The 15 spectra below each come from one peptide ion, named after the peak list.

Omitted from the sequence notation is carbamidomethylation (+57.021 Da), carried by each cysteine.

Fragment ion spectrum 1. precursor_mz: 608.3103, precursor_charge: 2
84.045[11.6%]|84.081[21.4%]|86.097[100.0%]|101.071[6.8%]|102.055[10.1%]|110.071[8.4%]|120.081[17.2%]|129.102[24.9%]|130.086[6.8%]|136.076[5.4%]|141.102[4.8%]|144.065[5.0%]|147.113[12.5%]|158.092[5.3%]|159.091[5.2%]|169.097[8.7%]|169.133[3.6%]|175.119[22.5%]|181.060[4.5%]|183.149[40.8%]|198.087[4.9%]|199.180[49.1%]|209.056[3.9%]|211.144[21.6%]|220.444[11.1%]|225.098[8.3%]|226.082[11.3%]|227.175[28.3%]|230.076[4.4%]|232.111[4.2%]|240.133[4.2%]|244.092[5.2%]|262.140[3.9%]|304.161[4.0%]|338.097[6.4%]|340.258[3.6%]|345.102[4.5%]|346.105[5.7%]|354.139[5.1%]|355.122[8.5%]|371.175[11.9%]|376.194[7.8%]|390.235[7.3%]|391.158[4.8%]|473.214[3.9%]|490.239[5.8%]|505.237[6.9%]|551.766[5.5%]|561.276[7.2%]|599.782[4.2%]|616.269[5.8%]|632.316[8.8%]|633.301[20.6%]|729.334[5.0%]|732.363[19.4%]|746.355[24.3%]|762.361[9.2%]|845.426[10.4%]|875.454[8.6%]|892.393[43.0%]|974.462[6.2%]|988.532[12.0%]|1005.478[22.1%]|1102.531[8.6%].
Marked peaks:
E-H2O immonium	84.045
L/I immonium	86.097
Q immonium	101.071
E immonium	102.055
y1-NH3	158.092
y1	175.119
a2	183.149
b2	211.144
internal PLC	371.175
y3	376.194
y4	505.237
y9^2+	551.766
y5-NH3	616.269
y5	633.301
y6	732.363
y7	892.393
y8	1005.478
y9	1102.531
Top hit: IPLCVQESNR, probability 99%
Modifications: only the fixed ones
Precursor neutral mass: 1214.606 Da

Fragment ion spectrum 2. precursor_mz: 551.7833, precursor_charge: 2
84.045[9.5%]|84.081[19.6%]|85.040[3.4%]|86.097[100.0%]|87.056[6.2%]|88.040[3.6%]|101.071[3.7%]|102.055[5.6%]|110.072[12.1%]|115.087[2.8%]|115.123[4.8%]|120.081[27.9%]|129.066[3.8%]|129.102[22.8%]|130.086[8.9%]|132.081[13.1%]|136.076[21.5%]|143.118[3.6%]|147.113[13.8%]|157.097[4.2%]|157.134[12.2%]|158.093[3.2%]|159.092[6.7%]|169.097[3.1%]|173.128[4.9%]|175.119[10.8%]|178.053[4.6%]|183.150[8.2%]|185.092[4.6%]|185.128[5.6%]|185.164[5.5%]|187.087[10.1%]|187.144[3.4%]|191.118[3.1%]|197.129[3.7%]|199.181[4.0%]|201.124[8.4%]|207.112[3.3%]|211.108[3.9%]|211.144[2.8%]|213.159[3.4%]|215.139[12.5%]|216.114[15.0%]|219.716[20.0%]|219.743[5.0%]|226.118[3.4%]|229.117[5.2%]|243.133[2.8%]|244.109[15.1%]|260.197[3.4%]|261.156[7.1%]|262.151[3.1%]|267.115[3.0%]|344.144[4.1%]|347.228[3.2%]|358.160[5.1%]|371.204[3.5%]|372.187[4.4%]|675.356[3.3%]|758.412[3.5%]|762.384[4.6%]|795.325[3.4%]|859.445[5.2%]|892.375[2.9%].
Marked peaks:
E-H2O immonium	84.045
K-NH3 immonium	84.081
L/I immonium	86.097
N immonium	87.056
D immonium	88.040
Q immonium	101.071
E immonium	102.055
y1-H2O	129.102
y1-NH3	130.086
y1	147.113
W immonium	159.092
a2	216.114
b2	244.109
y2	261.156
internal IED	358.160
y3-H2O	371.204
y3-NH3	372.187
y7	859.445
Top hit: GWIEDIQNK, probability 90%
Modifications: none
Precursor neutral mass: 1101.552 Da

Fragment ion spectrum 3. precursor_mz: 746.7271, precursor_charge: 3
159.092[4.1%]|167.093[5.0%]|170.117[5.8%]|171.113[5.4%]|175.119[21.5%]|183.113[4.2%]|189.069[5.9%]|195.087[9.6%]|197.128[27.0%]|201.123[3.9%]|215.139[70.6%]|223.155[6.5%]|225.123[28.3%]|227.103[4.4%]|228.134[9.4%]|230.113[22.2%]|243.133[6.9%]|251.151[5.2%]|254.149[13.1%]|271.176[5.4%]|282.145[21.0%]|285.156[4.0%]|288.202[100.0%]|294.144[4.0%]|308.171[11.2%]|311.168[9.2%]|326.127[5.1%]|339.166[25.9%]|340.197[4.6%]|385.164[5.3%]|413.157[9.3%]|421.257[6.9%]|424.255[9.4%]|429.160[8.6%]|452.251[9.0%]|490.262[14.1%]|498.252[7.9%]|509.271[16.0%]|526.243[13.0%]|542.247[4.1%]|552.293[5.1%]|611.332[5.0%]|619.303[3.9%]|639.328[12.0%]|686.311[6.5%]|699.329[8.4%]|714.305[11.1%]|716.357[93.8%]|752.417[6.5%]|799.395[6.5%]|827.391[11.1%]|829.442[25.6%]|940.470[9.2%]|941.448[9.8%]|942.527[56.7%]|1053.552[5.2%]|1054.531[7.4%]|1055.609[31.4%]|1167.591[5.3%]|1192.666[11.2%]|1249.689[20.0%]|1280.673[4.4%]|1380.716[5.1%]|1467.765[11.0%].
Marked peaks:
internal GH-CO	167.093
internal LG	171.113
y1	175.119
internal LS-H2O	183.113
internal GM	189.069
internal GH	195.087
internal LS	201.123
a2	215.139
internal HI-CO	223.155
b2-H2O	225.123
internal PE	227.103
internal LGG	228.134
b2	243.133
internal HI	251.151
y2-NH3	271.176
b3-H2O	282.145
internal GGLG	285.156
y2	288.202
internal GHI	308.171
internal MGH	326.127
b4-H2O	339.166
internal SMGH	413.157
internal GHIL	421.257
internal PESD	429.160
b5-H2O	452.251
y4	490.262
b6-H2O	509.271
internal PESDL	542.247
y5	619.303
y6-NH3	699.329
y6	716.357
y7	829.442
y8	942.527
y9	1055.609
y10	1192.666
y11	1249.689
y12	1380.716
y13	1467.765
Top hit: ELGGLGMLSMGHILIPESDLR, probability 99%
Modifications: none
Precursor neutral mass: 2237.159 Da

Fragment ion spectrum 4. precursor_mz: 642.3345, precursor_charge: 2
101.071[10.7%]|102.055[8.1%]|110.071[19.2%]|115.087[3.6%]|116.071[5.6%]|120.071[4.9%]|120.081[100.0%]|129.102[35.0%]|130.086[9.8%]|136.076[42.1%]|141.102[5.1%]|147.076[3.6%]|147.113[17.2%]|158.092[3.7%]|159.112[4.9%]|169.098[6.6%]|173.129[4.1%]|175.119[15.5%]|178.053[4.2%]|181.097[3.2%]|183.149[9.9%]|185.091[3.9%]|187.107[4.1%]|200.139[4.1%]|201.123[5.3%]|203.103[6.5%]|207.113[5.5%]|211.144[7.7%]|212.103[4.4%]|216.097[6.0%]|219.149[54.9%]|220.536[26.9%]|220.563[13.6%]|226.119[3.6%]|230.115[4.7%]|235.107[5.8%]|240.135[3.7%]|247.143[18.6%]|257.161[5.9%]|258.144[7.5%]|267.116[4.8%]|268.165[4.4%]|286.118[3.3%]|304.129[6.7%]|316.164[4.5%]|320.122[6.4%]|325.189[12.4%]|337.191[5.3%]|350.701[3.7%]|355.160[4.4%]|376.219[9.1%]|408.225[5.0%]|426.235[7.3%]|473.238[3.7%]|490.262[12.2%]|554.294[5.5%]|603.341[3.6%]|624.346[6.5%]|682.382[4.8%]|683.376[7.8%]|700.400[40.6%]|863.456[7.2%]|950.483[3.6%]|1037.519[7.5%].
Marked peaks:
Q immonium	101.071
F immonium	120.081
y1-H2O	129.102
y1-NH3	130.086
Y immonium	136.076
y1	147.113
internal PL-CO	183.149
internal FS-CO	207.113
internal PL	211.144
internal NT	216.097
a2	219.149
internal FS	235.107
b2	247.143
y2-H2O	257.161
y2-NH3	258.144
b3-H2O	316.164
y6^2+	350.701
y3	376.219
internal PLNT	426.235
y4-NH3	473.238
y4	490.262
internal PLNTQ	554.294
y5	603.341
y6-H2O	682.382
y6-NH3	683.376
y6	700.400
y7	863.456
y8	950.483
y9	1037.519
Top hit: VFSSYPLNTQK, probability 99%
Modifications: none
Precursor neutral mass: 1282.654 Da

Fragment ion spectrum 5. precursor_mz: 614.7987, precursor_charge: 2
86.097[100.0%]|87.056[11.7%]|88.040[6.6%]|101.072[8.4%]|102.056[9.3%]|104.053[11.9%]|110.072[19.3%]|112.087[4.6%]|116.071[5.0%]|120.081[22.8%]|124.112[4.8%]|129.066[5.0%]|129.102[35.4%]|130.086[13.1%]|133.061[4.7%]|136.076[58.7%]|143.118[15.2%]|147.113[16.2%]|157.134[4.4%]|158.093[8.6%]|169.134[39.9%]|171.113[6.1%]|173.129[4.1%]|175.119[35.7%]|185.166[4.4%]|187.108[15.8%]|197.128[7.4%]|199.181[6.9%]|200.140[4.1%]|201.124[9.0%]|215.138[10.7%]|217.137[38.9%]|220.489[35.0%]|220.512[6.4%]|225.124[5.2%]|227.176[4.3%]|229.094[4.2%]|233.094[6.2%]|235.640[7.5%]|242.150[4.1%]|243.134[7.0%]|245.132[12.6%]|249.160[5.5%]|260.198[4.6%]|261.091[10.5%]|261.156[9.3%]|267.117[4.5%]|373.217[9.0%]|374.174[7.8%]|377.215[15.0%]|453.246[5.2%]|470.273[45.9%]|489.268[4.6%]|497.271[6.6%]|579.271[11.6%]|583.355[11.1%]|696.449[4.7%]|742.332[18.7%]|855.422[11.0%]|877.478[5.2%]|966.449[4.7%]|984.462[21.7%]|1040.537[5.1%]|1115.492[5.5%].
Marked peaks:
L/I immonium	86.097
D immonium	88.040
E immonium	102.056
M immonium	104.053
R-NH3 immonium	112.087
Y immonium	136.076
y1-NH3	158.093
y1	175.119
internal EL-CO	215.138
a2	217.137
internal EL-H2O	225.124
internal ME-CO	233.094
internal EL	243.134
b2	245.132
internal ME	261.091
b3	374.174
y3	377.215
y5	579.271
y6	742.332
y7	855.422
y8-H2O	966.449
y8	984.462
y9	1115.492
Top hit: IMELYSDTTR, probability 99%
Modifications: none
Precursor neutral mass: 1227.583 Da

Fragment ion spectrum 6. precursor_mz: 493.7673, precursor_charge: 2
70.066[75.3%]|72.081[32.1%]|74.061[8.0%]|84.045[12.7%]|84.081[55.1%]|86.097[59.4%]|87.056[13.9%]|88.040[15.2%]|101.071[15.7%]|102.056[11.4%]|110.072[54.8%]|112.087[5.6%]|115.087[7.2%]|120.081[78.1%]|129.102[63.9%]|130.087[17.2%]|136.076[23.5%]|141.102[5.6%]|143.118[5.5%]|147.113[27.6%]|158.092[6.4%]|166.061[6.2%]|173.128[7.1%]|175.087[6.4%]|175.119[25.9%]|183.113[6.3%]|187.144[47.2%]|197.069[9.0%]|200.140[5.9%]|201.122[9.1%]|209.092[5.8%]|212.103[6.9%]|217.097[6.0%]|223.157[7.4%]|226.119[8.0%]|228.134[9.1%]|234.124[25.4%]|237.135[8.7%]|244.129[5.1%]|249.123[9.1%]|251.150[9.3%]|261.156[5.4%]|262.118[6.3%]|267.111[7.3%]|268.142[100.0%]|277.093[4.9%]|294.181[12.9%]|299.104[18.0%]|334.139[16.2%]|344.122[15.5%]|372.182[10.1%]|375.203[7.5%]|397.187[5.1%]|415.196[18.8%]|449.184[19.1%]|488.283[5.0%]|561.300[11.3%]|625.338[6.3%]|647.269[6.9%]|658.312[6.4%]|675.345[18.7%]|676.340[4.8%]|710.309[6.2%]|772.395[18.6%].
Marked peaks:
P immonium	70.066
V immonium	72.081
a1	74.061
E-H2O immonium	84.045
L/I immonium	86.097
N immonium	87.056
E immonium	102.056
R-NH3 immonium	112.087
y1-NH3	158.092
y1	175.119
a2	187.144
y4-NH3^2+	244.129
b3-H2O	294.181
y5	561.300
y6-NH3	658.312
y6	675.345
y7	772.395
Top hit: TLPNGTVER, probability 99%
Modifications: none
Precursor neutral mass: 985.520 Da

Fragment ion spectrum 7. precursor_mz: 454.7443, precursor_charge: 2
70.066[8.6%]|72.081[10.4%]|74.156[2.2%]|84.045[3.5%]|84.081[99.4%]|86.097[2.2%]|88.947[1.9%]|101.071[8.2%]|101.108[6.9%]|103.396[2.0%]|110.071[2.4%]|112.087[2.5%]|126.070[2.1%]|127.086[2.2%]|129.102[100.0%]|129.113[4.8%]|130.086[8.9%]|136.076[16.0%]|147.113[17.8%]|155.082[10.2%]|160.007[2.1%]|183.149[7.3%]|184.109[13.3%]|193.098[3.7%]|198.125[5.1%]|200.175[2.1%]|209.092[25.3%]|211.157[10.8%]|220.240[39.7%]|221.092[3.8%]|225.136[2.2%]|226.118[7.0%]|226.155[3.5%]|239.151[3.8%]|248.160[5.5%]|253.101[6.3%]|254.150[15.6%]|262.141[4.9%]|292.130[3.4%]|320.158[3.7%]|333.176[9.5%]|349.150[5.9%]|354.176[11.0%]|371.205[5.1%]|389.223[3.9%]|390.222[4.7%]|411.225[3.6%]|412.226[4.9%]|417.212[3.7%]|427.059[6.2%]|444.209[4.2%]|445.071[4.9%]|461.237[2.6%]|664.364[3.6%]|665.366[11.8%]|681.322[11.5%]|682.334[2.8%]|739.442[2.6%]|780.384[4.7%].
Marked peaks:
V immonium	72.081
Q-NH3 immonium	84.045
K-NH3 immonium	84.081
Q immonium	101.071
a1	101.108
y1-H2O	129.102
y1-NH3	130.086
Y immonium	136.076
y1	147.113
a2	200.175
y2	262.141
y3	333.176
y4-NH3	444.209
y4	461.237
y6	681.322
y7	780.384
Top hit: KVGYQADK, probability 99%
Modifications: none
Precursor neutral mass: 907.474 Da

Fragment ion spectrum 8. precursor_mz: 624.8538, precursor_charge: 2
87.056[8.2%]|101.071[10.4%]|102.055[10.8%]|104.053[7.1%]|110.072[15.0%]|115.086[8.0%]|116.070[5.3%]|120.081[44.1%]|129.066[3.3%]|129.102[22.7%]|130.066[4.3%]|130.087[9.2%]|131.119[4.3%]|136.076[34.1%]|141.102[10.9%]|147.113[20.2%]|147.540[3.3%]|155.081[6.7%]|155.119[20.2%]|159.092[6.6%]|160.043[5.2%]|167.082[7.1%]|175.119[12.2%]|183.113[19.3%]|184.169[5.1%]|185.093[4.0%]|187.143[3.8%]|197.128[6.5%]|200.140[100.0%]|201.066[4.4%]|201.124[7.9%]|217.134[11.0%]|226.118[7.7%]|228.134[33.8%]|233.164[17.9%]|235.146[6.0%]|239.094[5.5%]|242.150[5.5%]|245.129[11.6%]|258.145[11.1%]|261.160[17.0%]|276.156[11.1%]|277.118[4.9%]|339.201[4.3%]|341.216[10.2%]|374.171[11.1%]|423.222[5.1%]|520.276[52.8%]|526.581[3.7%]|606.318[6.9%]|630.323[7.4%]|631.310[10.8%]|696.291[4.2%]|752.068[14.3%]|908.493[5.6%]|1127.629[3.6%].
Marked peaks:
a1	87.056
Q immonium	101.071
E immonium	102.055
F immonium	120.081
y1-H2O	129.102
y1-NH3	130.087
y1	147.113
a2	200.140
internal PF-CO	217.134
internal QP	226.118
b2	228.134
internal LF-CO	233.164
internal IQ	242.150
internal PF	245.129
y2-H2O	258.145
internal LF	261.160
y2	276.156
internal FE	277.118
internal IQP	339.201
b3	341.216
internal PFE	374.171
y3	423.222
y4	520.276
y5-H2O	630.323
y5-NH3	631.310
y7	908.493
Top hit: NILFIQPFEK, probability 99%
Modifications: none
Precursor neutral mass: 1247.693 Da

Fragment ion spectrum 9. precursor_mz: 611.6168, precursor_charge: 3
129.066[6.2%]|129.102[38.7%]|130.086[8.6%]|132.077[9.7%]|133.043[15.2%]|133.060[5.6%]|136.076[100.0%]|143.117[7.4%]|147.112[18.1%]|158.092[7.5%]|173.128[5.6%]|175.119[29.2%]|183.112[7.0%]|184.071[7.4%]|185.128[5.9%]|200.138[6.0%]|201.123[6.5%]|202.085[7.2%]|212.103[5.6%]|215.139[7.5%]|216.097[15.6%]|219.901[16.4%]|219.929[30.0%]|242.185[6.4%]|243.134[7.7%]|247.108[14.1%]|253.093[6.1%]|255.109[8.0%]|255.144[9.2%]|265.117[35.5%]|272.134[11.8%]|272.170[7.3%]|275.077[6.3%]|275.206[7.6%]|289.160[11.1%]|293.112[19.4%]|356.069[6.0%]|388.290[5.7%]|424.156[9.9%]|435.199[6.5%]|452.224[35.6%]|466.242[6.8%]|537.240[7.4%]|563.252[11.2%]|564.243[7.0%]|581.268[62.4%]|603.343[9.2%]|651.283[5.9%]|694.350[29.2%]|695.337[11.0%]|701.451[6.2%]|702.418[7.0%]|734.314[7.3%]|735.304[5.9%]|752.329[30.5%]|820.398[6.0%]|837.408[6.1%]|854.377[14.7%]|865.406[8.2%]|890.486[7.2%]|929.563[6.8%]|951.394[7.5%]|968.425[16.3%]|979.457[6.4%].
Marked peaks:
C(cam) immonium	133.043
Y immonium	136.076
y1-NH3	158.092
y1	175.119
internal LE-CO	215.139
b2	216.097
internal LE	243.134
internal HD	253.093
internal EY-CO	265.117
y2-NH3	272.134
y2	289.160
internal EY	293.112
internal HDNG	424.156
y3-NH3	435.199
y3	452.224
b4	466.242
b5-H2O	563.252
b5-NH3	564.243
b5	581.268
y5	694.350
b7-H2O	734.314
b7-NH3	735.304
b7	752.329
y6	854.377
b8	865.406
y7-NH3	951.394
y7	968.425
b9	979.457
Top hit: TNIHDNGINCLEYNR, probability 99%
Modifications: only the fixed ones
Precursor neutral mass: 1831.829 Da

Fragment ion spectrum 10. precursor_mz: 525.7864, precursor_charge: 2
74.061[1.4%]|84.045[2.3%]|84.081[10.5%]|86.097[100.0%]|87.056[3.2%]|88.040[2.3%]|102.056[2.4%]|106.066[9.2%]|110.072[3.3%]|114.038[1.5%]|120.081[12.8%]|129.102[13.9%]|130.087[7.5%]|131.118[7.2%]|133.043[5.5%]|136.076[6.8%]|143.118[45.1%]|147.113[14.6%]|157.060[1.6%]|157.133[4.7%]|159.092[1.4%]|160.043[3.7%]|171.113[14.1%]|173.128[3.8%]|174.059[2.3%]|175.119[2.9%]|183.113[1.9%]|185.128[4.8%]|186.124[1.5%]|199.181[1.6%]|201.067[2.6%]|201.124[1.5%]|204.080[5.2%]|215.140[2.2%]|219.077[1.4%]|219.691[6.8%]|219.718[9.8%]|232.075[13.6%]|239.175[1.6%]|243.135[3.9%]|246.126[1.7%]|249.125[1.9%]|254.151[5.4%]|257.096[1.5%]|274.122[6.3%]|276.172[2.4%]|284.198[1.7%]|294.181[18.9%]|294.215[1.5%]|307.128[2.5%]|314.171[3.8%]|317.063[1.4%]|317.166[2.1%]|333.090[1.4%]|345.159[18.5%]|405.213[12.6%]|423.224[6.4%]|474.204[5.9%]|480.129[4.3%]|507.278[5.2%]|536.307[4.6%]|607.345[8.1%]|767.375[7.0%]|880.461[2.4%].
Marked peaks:
E-H2O immonium	84.045
K-NH3 immonium	84.081
L/I immonium	86.097
E immonium	102.056
F immonium	120.081
y1-H2O	129.102
y1-NH3	130.087
C(cam) immonium	133.043
a2	143.118
y1	147.113
internal AI-CO	157.133
b2	171.113
internal AI	185.128
internal CA-CO	204.080
internal IE-CO	215.140
internal CA	232.075
internal IE	243.135
internal LC-CO	246.126
internal LC	274.122
y2-H2O	276.172
b3	284.198
y2	294.181
internal AIE	314.171
internal LCA	345.159
y3-H2O	405.213
y3	423.224
internal CAIE	474.204
y4	536.307
y5	607.345
y6	767.375
y7	880.461
Top hit: GLLCAIEFK, probability 99%
Modifications: only the fixed ones
Precursor neutral mass: 1049.558 Da

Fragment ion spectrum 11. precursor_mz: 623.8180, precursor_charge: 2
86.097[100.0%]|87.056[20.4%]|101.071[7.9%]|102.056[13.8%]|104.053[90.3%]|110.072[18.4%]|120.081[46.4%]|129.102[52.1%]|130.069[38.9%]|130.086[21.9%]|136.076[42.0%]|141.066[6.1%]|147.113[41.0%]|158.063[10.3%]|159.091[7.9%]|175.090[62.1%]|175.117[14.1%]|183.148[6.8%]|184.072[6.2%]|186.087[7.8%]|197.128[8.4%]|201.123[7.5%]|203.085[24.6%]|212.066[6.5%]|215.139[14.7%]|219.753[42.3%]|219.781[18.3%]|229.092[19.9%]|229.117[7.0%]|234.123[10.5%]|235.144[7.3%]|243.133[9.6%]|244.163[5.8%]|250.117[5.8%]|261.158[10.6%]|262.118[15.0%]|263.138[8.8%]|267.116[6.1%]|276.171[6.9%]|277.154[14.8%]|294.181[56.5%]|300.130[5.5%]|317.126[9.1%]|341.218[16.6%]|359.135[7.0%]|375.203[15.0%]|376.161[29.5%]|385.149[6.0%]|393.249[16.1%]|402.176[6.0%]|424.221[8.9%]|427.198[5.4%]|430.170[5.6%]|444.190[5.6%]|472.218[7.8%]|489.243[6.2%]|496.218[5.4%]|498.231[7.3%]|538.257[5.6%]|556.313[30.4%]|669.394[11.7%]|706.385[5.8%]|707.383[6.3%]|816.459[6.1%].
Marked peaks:
L/I immonium	86.097
N immonium	87.056
M immonium	104.053
F immonium	120.081
y1-H2O	129.102
y1-NH3	130.086
Y immonium	136.076
y1	147.113
a2	175.090
internal AN	186.087
b2	203.085
internal NN	229.092
internal NF-CO	234.123
internal YV-CO	235.144
internal FI	261.158
internal NF	262.118
internal YV	263.138
y2-H2O	276.171
y2-NH3	277.154
y2	294.181
internal ANN	300.130
b3	317.126
internal NFI	375.203
internal NNF	376.161
y3	393.249
internal FIY	424.221
internal NNFI	489.243
y4	556.313
y5	669.394
y6	816.459
Top hit: MANNFIYVFK, probability 99%
Modifications: none
Precursor neutral mass: 1245.621 Da

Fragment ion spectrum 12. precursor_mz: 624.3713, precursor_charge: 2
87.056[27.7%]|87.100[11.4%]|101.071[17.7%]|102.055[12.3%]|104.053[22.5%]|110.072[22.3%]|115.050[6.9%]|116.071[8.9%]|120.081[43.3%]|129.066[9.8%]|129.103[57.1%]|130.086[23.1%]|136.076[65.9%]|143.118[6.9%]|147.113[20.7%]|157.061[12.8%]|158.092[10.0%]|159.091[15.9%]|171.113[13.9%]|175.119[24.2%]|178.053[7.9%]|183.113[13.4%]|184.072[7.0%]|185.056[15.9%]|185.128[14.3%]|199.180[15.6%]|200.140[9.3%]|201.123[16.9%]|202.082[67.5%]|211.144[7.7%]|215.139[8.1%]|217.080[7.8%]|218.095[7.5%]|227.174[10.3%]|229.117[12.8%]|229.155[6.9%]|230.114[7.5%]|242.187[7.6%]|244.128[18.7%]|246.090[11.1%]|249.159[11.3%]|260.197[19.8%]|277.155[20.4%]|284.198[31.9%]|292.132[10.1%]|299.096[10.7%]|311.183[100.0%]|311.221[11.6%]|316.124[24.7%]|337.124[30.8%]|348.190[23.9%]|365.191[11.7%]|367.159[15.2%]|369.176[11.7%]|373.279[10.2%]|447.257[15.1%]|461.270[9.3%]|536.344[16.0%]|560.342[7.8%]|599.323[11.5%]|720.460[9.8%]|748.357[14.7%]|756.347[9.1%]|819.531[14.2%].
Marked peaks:
N immonium	87.056
y1-H2O	129.103
y1-NH3	130.086
Y immonium	136.076
y1	147.113
b2-H2O	184.072
b2-NH3	185.056
b2	202.082
y2-H2O	242.187
y2	260.197
internal IVA	284.198
b3-NH3	299.096
b3	316.124
internal ALY	348.190
y3	373.279
internal VALY	447.257
y4	536.344
y6	720.460
y7	819.531
Top hit: SNNIVALYILK, probability 99%
Modifications: none
Precursor neutral mass: 1246.728 Da

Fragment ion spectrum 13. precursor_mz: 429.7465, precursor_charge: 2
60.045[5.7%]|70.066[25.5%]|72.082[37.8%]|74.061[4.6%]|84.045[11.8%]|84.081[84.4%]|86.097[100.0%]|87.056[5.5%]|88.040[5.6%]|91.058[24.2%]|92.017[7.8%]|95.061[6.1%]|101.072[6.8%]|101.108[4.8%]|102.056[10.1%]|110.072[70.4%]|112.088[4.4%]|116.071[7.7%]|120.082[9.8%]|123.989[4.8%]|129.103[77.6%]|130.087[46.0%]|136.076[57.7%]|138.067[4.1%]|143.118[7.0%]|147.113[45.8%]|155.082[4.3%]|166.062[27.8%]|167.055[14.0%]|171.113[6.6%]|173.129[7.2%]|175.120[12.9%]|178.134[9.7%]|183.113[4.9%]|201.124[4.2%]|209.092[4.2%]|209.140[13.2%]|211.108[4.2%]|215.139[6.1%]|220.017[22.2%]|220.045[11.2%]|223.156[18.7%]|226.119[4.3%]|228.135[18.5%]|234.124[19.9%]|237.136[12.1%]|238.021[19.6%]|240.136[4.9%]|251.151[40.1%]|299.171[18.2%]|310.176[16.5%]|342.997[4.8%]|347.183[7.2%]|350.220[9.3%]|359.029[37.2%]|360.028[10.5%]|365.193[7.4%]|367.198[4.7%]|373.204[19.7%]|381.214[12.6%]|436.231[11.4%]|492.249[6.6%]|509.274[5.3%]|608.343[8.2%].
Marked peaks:
V immonium	72.082
Q-NH3 immonium	84.045
K-NH3 immonium	84.081
L/I immonium	86.097
Q immonium	101.072
K immonium	101.108
H immonium	110.072
y1-H2O	129.103
y1-NH3	130.087
Y immonium	136.076
y1	147.113
internal HV-CO	209.140
a2	223.156
internal VQ	228.135
internal HV	237.136
b2	251.151
internal VQA	299.171
y2	310.176
b3	350.220
internal HVQ	365.193
y6^2+	373.204
y3	381.214
internal HVQA	436.231
y4-NH3	492.249
y4	509.274
y5	608.343
Top hit: LHVQAYK, probability 99%
Modifications: none
Precursor neutral mass: 857.478 Da

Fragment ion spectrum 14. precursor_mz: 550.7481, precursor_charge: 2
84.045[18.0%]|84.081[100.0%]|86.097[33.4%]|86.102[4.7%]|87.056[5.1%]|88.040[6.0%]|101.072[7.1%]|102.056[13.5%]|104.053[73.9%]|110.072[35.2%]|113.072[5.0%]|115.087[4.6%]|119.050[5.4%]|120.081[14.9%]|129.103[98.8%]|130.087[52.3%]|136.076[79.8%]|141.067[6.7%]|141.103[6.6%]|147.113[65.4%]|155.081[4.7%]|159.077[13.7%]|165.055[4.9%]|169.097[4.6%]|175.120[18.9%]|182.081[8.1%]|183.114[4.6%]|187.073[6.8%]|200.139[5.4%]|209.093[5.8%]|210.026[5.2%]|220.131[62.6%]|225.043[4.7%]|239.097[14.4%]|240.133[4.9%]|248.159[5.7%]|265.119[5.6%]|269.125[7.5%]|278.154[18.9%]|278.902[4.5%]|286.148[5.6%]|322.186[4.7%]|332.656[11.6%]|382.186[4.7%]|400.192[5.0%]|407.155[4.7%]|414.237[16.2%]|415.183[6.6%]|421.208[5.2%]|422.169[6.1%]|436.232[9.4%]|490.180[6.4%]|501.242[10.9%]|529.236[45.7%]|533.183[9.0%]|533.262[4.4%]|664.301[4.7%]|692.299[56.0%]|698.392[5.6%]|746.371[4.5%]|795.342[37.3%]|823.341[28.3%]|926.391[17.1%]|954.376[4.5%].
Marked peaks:
E-H2O immonium	84.045
K-NH3 immonium	84.081
N immonium	87.056
a1	102.056
M immonium	104.053
y1-H2O	129.103
y1-NH3	130.087
Y immonium	136.076
y1	147.113
b4^2+	265.119
b2-NH3	269.125
y2	278.154
b2	286.148
b3-H2O	382.186
b3	400.192
internal NEY	407.155
a4	501.242
b4	529.236
a5	664.301
b5	692.299
a6	795.342
b6	823.341
a7	926.391
b7	954.376
Top hit: ERNEYMMK, probability 99%
Modifications: none
Precursor neutral mass: 1099.482 Da

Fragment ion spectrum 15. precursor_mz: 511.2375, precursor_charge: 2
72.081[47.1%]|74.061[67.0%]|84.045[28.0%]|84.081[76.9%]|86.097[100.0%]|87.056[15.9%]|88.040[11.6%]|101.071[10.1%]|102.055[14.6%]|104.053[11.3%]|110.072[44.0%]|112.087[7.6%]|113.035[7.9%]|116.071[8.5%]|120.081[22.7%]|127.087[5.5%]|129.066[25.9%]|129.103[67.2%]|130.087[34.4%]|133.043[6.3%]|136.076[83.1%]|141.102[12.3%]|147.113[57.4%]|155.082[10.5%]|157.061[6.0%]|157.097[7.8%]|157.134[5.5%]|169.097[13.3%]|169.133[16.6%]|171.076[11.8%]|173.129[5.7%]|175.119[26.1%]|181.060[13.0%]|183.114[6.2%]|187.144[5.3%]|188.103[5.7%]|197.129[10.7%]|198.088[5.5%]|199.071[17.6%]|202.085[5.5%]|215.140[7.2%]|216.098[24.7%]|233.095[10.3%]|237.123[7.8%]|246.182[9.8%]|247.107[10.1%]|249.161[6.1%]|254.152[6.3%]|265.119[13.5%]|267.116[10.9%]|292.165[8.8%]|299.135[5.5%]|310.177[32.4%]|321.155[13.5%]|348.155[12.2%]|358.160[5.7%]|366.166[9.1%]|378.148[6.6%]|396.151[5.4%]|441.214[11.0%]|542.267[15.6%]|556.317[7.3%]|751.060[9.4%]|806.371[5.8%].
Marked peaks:
a1	74.061
K-NH3 immonium	84.081
N immonium	87.056
M immonium	104.053
y1-H2O	129.103
y1-NH3	130.087
Y immonium	136.076
y1	147.113
a2	188.103
b2-H2O	198.088
b2-NH3	199.071
b2	216.098
y2-H2O	292.165
b3-H2O	299.135
y2	310.177
internal TYT-H2O	348.155
internal TYT	366.166
y3	441.214
y4	542.267
y6	806.371
Top hit: TNTYTMYK, probability 99%
Modifications: none
Precursor neutral mass: 1020.460 Da

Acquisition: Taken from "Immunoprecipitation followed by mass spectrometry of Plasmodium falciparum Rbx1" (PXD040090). The sample is from Plasmodium falciparum 3D7. Interaction partners of the Plasmodium falciparum RING-box protein Rbx1 were identified by Myc-Trap immunoprecipitation from parasites episomally expressing myc-tagged PfRbx1. Wild type D10 parasites processed the same way served as the control, with three experiments each. Sample conditions: genotype: episomal PfRbx1-myc expression; treatment: Myc-Trap immunoprecipitation; extract: anti-Myc immunoprecipitate eluate. The peptides come from proteins digested with trypsin. These are HCD spectra acquired on Q Exactive HF.